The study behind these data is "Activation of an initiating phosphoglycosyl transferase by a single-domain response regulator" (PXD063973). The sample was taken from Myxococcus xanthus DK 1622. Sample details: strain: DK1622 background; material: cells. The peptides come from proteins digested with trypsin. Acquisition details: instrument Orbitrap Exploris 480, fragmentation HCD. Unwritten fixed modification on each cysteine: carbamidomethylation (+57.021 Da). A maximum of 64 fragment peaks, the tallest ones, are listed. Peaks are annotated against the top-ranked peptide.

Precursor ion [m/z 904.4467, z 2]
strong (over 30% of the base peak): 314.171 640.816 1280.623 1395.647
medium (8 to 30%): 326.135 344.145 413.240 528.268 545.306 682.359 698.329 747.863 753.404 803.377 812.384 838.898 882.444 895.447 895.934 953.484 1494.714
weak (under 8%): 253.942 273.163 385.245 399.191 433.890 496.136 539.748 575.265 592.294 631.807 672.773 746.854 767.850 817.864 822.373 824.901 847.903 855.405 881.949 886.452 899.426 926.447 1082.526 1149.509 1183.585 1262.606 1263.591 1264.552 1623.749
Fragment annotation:
545.306: y5
682.359: y6
753.404: y7
882.444: y8
953.484: y9
1082.526: y10
1183.585: y11
592.294: y11++
1280.623: y12
640.816: y12++
1395.647: y13
698.329: y13++
1494.714: y14
747.863: y14++
1623.749: y15
812.384: y15++
314.171: b3
413.240: b4
528.268: b5
855.405: b8
926.447: b9
1263.591: b12
767.850: b14++
803.377: b15++
838.898: b16++
1262.606: y12-H2O
631.807: y12-H2O++
385.245: a4
895.447: prec-H2O++
895.934: prec-NH3++
326.135: internal EVD-H2O
344.145: internal EVD
399.191: internal PTEA
Call: AIEVDPTEAEAHRDAAL
Confidence: high
Backbone bonds with an ion: 14 of 16
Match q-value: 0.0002
Protein match: Tetratricopeptide repeat protein (MXAN_3218, Q1D7F6)
Protein positions: 65-81
Organism: Myxococcus xanthus
Measured neutral mass: 1806.879 Da
Stretches of unproven order: A1-I2, R13-D14